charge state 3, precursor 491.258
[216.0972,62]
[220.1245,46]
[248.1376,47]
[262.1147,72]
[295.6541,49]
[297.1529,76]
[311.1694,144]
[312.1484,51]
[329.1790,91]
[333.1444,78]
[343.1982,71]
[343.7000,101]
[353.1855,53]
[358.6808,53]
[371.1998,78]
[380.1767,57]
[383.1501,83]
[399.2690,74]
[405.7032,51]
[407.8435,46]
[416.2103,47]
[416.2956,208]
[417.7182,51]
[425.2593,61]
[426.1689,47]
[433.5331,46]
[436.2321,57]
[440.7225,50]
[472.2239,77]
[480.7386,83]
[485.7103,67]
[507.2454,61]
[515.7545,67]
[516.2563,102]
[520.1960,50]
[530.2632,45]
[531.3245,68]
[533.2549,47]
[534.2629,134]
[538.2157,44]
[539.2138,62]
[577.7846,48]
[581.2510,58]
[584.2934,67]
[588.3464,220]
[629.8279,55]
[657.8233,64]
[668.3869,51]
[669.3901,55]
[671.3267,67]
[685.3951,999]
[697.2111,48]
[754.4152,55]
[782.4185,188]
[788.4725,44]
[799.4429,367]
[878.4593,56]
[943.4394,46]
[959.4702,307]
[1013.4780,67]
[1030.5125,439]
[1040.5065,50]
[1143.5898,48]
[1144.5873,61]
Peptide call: LTNIAC(+57.02)NPGDKLR, 0.99
Elemental formula: C61H106N20O20S
Bond coverage: 8 of 12
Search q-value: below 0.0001
Order not shown by the fragments: L1-N3, K11-R13
Fragment ions:
416.30 y3
531.32 y4
588.35 y5
685.40 y6
343.20 y6²⁺
799.44 y7
959.47 y8
1030.51 y9
515.75 y9²⁺
1143.59 y10
329.18 b3
399.27 y3-NH3
782.42 y7-NH3
1013.48 y9-NH3
507.25 y9-NH3²⁺
671.33 y12-NH3²⁺
311.17 b3-H2O
216.10 TN internal
1144.59 y10 13C

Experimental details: Taxonomy: Mus musculus. Experimental condition: material: spleen macrophages; health: beta-thalassemia; genotype: Hbbth3/+ (heterozygous beta1/beta2 globin deletion). Proteins were cut into peptides with trypsin. Instrument: timsTOF Pro 2.